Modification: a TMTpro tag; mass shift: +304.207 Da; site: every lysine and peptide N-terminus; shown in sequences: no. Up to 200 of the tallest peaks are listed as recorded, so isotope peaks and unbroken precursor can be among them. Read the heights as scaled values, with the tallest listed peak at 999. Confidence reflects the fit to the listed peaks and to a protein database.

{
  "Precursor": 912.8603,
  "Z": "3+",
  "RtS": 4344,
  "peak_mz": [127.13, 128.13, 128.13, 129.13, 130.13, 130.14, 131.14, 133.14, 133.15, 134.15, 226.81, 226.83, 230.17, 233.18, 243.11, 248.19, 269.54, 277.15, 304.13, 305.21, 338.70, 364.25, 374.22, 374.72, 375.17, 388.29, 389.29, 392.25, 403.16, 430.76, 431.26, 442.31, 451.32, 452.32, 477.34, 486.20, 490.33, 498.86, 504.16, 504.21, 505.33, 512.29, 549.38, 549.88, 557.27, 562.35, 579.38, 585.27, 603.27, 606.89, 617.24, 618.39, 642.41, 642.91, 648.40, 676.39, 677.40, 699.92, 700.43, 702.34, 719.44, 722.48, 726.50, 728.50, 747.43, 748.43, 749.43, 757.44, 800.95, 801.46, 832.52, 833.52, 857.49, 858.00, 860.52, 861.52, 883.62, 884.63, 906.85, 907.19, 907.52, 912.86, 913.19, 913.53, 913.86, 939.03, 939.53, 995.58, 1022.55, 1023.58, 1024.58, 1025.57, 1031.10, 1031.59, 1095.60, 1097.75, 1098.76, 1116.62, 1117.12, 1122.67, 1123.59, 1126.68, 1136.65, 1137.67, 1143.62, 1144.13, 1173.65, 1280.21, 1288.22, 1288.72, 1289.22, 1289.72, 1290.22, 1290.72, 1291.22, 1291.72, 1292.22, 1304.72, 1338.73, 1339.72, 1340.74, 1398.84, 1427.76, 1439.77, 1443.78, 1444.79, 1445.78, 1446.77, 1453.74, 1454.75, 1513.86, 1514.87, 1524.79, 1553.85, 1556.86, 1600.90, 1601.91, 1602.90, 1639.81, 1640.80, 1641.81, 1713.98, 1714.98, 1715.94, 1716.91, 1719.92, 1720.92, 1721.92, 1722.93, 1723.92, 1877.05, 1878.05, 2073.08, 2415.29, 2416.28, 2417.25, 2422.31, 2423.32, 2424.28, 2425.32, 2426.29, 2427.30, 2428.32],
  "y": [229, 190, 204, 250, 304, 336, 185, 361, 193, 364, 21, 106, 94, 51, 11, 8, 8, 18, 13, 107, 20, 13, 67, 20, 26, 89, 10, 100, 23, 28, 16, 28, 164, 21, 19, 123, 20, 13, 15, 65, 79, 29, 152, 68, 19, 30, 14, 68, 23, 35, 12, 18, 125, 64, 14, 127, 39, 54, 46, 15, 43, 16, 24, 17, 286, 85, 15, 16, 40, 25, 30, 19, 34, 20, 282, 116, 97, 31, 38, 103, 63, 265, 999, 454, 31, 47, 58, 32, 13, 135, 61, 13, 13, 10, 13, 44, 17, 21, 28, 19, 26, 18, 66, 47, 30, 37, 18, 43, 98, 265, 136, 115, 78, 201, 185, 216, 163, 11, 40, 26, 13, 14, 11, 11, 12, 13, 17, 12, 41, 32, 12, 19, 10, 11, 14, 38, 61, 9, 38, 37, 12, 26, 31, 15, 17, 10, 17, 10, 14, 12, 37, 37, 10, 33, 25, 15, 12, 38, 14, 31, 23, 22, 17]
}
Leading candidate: SLGNAIYLSDDADTIKK [0.99]
Error: +2.3 ppm; Intensity explained: 59%; Bonds covered: 16 of 16; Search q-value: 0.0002; Protein: Tryptophan--tRNA ligase (trpS, Q6MQG1); Residues: 200-216; Measured neutral mass: 2735.559 Da; Stretches of unproven order: none
Identified fragments:
127.13 tag reporter
128.13 tag reporter
128.13 tag reporter
129.13 tag reporter
130.13 tag reporter
130.14 tag reporter
131.14 tag reporter
133.14 tag reporter
133.15 tag reporter
134.15 tag reporter
243.11 internal GNA
277.15 internal IY
305.21 whole tag
364.25 a1
392.25 b1
442.31 y2++
451.32 y1
452.32 y1 M+1
477.34 a2
498.86 y3++
505.33 b2
549.38 y4++
549.88 y4++ M+1
562.35 b3
606.89 y5++
642.41 y6++
642.91 y6++ M+1
648.40 a4
676.39 b4
677.40 b4 M+1
699.92 y7++
700.43 y7++ M+1
719.44 a5
747.43 b5
748.43 b5 M+1
749.43 b5 M+2
757.44 y8++
800.95 y9++
801.46 y9++ M+1
832.52 a6
857.49 y10++
858.00 y10++ M+1
860.52 b6
861.52 b6 M+1
883.62 y2
884.63 y2 M+1
906.85 p-H2O+++
907.19 p-NH3+++
907.52 p-NH3+++ M+1
912.86 p+++
939.03 y11++
939.53 y11++ M+1
995.58 y12++
1023.58 b7
1024.58 b7 M+1
1025.57 b7 M+2
1031.10 y13++
1097.75 y4
1098.76 y4 M+1
1116.62 y15++
1117.12 y15++ M+1
1136.65 b8
1137.67 b8 M+1
1143.62 b16++
1144.13 b16++ M+1
1338.73 b10
1339.72 b10 M+1
1340.74 b10 M+2
1398.84 y7
1453.74 b11
1454.75 b11 M+1
1513.86 y8
1514.87 y8 M+1
1524.79 b12
1600.90 y9
1601.91 y9 M+1
1602.90 y9 M+2
1639.81 b13
1640.80 b13 M+1
1641.81 b13 M+2
1713.98 y10
1714.98 y10 M+1
1877.05 y11
1878.05 y11 M+1

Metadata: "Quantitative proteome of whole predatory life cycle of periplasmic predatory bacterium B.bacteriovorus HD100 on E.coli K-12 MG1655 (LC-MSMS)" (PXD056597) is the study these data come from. The sample was taken from Bdellovibrio bacteriovorus HD100. Sample conditions: strain: HD100 and K-12 MG1655; material: cell pellet; genotype: wild type; medium: Ca/HEPES buffer. Cleaved with trypsin. Instrument used: Orbitrap Fusion Lumos.